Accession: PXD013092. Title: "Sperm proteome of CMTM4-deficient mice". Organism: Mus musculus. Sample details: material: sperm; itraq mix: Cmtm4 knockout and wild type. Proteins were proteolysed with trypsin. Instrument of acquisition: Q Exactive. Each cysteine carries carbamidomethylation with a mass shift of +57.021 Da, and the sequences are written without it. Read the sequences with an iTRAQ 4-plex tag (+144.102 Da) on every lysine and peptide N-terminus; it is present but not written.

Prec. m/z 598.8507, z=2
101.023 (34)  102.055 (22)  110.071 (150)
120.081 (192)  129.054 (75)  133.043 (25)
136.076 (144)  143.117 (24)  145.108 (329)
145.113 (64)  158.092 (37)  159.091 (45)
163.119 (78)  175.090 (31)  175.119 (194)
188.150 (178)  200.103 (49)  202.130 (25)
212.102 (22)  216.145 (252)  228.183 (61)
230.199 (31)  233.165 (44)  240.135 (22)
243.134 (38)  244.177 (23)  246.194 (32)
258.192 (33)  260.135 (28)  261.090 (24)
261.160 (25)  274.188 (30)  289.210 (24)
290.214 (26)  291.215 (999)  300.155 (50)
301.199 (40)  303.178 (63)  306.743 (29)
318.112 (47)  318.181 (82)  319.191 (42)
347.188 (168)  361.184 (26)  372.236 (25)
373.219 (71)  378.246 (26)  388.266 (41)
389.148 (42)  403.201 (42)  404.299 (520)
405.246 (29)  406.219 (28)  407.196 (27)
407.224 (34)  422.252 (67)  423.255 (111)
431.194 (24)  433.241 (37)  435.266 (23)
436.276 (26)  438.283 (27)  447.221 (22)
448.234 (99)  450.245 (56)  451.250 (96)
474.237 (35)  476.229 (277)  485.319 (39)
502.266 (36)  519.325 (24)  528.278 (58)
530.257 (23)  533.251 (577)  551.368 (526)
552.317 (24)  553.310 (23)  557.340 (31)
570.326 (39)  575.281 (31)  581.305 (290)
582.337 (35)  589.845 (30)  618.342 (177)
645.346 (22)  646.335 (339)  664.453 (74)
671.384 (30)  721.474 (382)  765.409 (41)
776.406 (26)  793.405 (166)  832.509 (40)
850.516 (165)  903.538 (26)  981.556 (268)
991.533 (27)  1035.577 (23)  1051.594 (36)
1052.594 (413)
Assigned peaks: y1 at 291.215 | y2 at 404.299 | y3 at 551.368 | y4 at 664.453 | y5 at 721.474 | y6 at 850.516 | y7 at 981.556 | b1 at 216.145 | b2 at 347.188 | b3 at 476.229 | b4 at 533.251 | b5 at 646.335 | b6 at 793.405 | y1-NH3 at 274.188 | y6-H2O at 832.509 | a1 at 188.150 | a2 at 319.191 | a3 at 448.234 | a5 at 618.342 | a6 at 765.409 | prec-H2O^2 at 589.845 | int IF-CO at 233.165 | int ME at 261.090 | int IF at 261.160 | int EGI at 300.155 | int MEG at 318.112 | int GIF at 318.181 | int MEGI at 431.194 | int EGIF at 447.221 | imm. E at 102.055 | imm. F at 120.081 | cleaved tag at 145.108
Ranking:
#1 AMEGIFIK (firm)
PTMs: only the fixed ones
Mass error: -0.8 ppm
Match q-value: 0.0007
Taxon: Mus musculus
Measured neutral mass: 1195.687 Da
Residues the ladder does not order: none